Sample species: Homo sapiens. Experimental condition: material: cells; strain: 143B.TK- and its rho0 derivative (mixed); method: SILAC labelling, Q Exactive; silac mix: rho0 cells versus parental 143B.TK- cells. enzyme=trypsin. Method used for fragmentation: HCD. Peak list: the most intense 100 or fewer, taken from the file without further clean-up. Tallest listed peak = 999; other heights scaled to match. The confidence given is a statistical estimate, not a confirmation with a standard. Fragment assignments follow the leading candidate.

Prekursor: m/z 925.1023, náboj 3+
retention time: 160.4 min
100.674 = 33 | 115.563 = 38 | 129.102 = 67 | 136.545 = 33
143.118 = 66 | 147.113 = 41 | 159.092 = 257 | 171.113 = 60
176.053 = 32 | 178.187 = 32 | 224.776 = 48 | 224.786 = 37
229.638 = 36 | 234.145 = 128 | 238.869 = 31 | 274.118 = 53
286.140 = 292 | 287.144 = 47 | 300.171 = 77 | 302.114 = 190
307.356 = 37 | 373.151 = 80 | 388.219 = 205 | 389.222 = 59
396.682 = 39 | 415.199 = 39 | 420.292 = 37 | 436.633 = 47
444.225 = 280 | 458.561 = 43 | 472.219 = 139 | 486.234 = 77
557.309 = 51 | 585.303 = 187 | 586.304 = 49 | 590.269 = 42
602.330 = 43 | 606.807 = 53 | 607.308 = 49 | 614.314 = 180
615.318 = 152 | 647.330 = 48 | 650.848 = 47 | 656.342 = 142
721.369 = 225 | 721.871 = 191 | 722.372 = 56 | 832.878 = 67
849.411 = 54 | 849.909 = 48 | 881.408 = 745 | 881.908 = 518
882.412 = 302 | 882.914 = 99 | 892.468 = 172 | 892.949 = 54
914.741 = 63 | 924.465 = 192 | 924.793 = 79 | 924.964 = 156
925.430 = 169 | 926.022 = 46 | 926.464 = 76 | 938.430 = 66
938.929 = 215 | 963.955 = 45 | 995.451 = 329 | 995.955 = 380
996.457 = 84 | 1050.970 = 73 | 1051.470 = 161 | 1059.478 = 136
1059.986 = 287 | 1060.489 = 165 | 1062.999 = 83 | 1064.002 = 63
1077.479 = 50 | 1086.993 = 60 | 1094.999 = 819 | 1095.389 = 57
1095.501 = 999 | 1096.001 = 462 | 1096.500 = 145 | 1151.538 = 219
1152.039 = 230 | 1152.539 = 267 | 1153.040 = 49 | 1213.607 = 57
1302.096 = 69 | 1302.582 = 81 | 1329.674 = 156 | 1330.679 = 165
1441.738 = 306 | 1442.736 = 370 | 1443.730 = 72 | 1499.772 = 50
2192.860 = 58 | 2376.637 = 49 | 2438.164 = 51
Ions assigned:
129.102: y1-H2O
143.118: a2
147.113: y1
159.092: imm. W
171.113: b2
234.145: y2
274.118: internal DW-CO
286.140: b3
287.144: b3 iso1
300.171: internal WL
302.114: internal DW
373.151: internal ADW
415.199: internal DWL
444.225: a4
472.219: b4
486.234: internal ADWL
557.309: a5
585.303: b5
586.304: b5 iso1
590.269: y9^2
656.342: b6
832.878: y13^2
849.411: y14-CH4SO^2
849.909: y14-CH4SO^2 iso1
881.408: y14^2
881.908: y14^2 iso1
882.412: y14^2 iso2
882.914: y14^2 iso3
938.430: y15^2
995.451: y16^2
995.955: y16^2 iso1
996.457: y16^2 iso2
1050.970: y17-NH3^2
1051.470: y17-NH3^2 iso1
1059.478: y17^2
1059.986: y17^2 iso1
1060.489: y17^2 iso2
1062.999: y18-CH4SO^2
1094.999: y18^2
1095.501: y18^2 iso1
1096.001: y18^2 iso2
1096.500: y18^2 iso3
1151.538: y19^2
1152.039: y19^2 iso1
1152.539: y19^2 iso2
1153.040: y19^2 iso3
1302.096: y21^2
Suggested sequence: VADWLAQNNPPQM[Oxidation]LWERTEEDSK
Estimated confidence: 0.99
Other candidates: none close
Modified residues: oxidation on M13
Calculated mass: 2772.2813 Da
Error: +1.3 ppm
Bonds covered: 12 of 22
Protein: Centrosomal protein of 170 kDa (CEP170, Q5SW79)
Position in protein: 333-355
Protein's organism: Homo sapiens
Order taken from the database: V1-A2, P11-L14, W15-D21